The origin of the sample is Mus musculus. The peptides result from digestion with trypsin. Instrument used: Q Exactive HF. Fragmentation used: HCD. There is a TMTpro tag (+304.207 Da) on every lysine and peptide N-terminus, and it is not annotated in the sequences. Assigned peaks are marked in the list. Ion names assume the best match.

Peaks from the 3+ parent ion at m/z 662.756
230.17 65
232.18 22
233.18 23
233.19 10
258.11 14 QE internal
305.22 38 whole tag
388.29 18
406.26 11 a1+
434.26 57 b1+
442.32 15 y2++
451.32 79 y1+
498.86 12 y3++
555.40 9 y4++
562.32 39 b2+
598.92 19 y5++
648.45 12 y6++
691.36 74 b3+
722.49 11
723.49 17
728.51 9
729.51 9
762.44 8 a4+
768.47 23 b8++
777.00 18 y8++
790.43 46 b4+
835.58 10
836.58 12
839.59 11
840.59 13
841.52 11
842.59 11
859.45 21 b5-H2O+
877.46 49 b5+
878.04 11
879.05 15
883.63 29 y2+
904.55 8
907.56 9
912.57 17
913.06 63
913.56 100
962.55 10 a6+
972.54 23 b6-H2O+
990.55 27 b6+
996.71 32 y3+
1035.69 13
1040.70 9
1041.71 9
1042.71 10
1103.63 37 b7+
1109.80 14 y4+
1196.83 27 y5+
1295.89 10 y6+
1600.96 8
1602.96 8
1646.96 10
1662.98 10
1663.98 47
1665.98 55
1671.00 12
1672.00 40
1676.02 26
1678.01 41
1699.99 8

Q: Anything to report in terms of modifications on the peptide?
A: Nope.

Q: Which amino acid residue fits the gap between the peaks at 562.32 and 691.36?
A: The match is glutamate (E): gap 129.04, residue mass 129.04.

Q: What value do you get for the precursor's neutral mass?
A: 1985.246 Da [(m/z − 1.00728) × 3].

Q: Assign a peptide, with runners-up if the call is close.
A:
1. EQEVSILKK (99%)

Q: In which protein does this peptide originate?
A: Myosin-9 (Myh9, Q8VDD5), residues 1166 to 1174.

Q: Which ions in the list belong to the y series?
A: y1, y2, y3, y4, y5, y6 and y8.

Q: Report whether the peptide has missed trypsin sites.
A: 1 found, after K8.

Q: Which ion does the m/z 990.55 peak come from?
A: Identity of m/z 990.55: b6+ - the first 6 residues (EQEVSI), charge 1+.